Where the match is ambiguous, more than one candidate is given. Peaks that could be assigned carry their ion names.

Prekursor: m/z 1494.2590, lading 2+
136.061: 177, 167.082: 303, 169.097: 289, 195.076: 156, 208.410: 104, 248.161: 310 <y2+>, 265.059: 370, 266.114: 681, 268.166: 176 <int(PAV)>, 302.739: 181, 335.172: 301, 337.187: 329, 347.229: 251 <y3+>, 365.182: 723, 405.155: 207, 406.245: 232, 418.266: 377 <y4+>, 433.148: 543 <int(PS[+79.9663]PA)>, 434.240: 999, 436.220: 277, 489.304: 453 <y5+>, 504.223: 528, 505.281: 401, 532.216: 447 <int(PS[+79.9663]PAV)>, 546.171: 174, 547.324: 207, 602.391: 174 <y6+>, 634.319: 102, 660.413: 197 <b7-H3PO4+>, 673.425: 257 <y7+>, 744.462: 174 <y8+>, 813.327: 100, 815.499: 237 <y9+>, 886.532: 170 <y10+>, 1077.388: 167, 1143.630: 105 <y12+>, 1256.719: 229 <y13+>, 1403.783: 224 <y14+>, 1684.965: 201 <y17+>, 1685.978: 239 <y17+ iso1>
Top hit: LIPS[+79.9663]PAVAEDDDPALFLEQAAAALAAVTK 99%
Bond coverage: 13 of 28 | Organism: Neurospora crassa | Measured neutral mass: 2986.503 Da

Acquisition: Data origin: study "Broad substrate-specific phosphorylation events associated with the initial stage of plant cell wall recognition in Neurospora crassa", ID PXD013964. Derived from Neurospora crassa. Digested with trypsin. The instrument used was Q Exactive.